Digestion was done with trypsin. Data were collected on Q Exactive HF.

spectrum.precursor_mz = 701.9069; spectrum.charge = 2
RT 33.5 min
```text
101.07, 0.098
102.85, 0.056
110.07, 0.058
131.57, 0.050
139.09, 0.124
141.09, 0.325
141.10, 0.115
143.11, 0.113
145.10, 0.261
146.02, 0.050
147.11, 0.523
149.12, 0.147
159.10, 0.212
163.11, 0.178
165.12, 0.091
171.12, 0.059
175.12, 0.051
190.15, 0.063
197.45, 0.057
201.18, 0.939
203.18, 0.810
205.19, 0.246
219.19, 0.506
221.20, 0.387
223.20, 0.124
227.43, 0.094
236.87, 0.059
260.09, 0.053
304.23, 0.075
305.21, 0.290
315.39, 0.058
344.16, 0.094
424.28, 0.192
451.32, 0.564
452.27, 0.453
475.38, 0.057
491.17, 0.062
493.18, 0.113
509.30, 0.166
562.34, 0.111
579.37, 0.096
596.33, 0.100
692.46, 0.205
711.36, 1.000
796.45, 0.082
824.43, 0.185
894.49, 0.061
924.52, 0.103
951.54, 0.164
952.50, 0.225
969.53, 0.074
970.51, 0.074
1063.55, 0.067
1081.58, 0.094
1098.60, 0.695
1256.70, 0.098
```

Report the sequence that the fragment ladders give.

Precursor record: m/z 701.9069 | charge 2+ | neutral mass 1401.799 Da.

y ions, from the C-terminus, starting at water plus a proton (19.018):
y1 451.32: +432.30 = K(+304.21)
y2 579.37: +128.05 = Q
y3 692.46: +113.09 = L/I
y ion 951.54: +259.08 = possibly C(+57.02) + V, or M + Q
The gap from the last y ion to the whole peptide (MH+) is 451.27, which corresponds to F with the terminal +304.21

b series, N-terminal end first, starting from the mass of a proton (1.007):
b1 452.27: +451.26 = F with the terminal +304.21
b2 509.30: +57.03 = G
b3 596.33: +87.03 = S
b4 711.36: +115.03 = D
b5 824.43: +113.07 = L/I
b6 952.50: +128.07 = Q
(MH+ - H2O) less the final b ion: 432.30 = K(+304.21)

Peptide matched to the spectrum: [iTRAQ8plex]-FGSDLQK[iTRAQ8plex], computed mass 1401.808 Da. Caveat: nothing in these steps tells L from I.

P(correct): 0.98
Fragment assignments: b4 at 711.36, y1 at 451.32, b1 at 452.27, b6 at 952.50, y3 at 692.46, a1 at 424.28, b5 at 824.43, b2 at 509.30, y6 at 951.54, y2-NH3 at 562.34, b3 at 596.33, Q immonium at 101.07, y2 at 579.37, int(GSD) at 260.09